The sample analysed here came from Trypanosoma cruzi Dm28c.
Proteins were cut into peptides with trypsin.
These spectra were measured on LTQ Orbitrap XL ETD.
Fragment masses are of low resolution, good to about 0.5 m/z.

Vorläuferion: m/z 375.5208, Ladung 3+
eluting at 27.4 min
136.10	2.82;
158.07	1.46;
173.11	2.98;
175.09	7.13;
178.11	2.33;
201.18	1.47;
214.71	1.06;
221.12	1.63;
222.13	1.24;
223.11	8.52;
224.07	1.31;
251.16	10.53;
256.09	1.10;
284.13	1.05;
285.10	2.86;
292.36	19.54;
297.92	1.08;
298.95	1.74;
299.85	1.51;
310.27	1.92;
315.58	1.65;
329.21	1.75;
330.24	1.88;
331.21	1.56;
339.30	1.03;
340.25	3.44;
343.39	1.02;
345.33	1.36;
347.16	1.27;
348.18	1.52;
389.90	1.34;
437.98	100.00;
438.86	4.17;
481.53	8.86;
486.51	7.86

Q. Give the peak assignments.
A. y1 (175.09); y7^2 (437.98); y8^2 (481.53); b2 (251.16); b6-18^2 (340.25); a2 (223.11)

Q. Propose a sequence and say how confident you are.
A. YSPFSDRPR (confident)

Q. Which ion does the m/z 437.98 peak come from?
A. m/z 437.98 corresponds to y7^2, i.e. the last 7 residues (PFSDRPR), charge 2+.

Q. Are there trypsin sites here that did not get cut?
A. No site was missed.

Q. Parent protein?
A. Thiol-dependent reductase 1 (TCDM_06784, V5DBY4), residues 235 to 243.